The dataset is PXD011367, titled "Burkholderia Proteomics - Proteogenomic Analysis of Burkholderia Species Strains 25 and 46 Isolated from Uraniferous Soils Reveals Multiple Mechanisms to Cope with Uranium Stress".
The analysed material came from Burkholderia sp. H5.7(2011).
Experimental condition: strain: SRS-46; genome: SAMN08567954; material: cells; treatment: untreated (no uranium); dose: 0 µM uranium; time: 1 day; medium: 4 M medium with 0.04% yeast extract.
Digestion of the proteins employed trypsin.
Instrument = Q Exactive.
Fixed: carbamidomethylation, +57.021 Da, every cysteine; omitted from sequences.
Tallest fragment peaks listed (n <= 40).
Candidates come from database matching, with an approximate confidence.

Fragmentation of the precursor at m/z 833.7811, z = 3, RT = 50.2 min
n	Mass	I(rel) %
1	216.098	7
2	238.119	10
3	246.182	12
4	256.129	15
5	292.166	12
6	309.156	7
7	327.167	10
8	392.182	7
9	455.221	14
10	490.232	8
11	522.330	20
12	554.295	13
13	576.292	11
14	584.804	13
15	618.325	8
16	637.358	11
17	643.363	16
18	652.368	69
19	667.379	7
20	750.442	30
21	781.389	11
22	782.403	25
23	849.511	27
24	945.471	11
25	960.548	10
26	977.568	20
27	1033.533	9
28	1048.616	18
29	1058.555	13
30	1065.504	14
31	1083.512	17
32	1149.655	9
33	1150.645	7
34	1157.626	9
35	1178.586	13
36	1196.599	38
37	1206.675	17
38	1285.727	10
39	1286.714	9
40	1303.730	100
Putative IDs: no reliable match